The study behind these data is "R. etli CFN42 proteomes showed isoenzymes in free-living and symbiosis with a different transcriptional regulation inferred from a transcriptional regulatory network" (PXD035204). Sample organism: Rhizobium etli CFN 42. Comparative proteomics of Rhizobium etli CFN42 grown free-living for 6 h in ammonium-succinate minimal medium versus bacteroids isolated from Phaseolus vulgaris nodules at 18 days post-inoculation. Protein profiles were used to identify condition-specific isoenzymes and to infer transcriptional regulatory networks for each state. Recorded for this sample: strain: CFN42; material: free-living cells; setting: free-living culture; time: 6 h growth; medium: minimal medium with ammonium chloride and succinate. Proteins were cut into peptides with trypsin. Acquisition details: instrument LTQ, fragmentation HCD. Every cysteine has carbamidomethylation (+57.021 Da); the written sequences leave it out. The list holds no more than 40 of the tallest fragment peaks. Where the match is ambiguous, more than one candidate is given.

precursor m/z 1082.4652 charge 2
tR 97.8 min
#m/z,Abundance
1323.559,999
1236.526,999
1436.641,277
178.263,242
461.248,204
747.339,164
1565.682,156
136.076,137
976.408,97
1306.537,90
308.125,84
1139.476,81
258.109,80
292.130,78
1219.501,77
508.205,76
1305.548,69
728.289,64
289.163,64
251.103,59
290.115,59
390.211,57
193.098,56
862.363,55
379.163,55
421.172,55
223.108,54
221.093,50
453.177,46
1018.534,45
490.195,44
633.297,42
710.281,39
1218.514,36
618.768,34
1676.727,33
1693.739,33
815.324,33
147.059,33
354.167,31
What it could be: {"GYSYQEISPYNDNGDATGGR": 0.99}
Mods: none
Chemical formula: C91H130N26O36
Theoretical neutral mass: 2162.9141 Da
Intensity explained: 92%
Protein match: Outer membrane protein, protective antigen (RHE_CH03848, Q2K3J1)
Location: 521-540
Taxon: Rhizobium etli
Observed mass: 2162.916 Da
Residues whose order the peaks leave open: G1-Y2, G14-D15, G18-R20
Matched peaks:
289.16: y3
390.21: y4
461.25: y5
633.30: y7
747.34: y8
862.36: y9
976.41: y10
1139.48: y11
1236.53: y12
618.77: y12++
1323.56: y13
1436.64: y14
1565.68: y15
1693.74: y16
221.09: b2
308.13: b3
728.29: b6
1218.51: y12-H2O
1219.50: y12-NH3
1305.55: y13-H2O
1306.54: y13-NH3
1676.73: y16-NH3
290.12: b3-H2O
453.18: b4-H2O
710.28: b6-H2O
193.10: a2
223.11: int YS-CO
251.10: int YS
258.11: int QE
292.13: int YQ
379.16: int SYQ
421.17: int YQE
490.20: int PYND
508.21: int SYQE
136.08: imm(Y)